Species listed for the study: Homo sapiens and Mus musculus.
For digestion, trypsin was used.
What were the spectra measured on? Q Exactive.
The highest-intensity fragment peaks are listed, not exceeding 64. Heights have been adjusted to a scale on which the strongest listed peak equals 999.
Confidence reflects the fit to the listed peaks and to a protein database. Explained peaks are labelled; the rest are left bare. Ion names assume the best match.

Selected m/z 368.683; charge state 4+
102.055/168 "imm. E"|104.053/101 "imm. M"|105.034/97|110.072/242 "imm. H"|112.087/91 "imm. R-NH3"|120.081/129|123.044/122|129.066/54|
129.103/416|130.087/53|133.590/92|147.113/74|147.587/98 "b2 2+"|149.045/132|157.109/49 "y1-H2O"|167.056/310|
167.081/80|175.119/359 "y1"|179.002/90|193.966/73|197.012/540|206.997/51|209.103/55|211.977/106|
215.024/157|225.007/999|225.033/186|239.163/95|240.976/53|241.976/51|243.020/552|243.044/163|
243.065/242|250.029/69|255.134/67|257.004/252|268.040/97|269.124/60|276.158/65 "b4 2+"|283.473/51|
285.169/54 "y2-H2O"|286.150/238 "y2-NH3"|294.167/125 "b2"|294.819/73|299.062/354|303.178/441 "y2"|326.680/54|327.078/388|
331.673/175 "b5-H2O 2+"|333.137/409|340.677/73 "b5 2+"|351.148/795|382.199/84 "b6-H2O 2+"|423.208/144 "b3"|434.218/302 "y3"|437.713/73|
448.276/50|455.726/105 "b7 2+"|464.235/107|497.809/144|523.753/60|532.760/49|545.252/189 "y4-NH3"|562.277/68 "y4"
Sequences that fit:
  RHEKETEQMQR (0.99)
Formula: C58H98N22O21S | Monoisotopic mass: 1470.6998 Da | Matched intensity: 28% | Observed mass: 1470.703 Da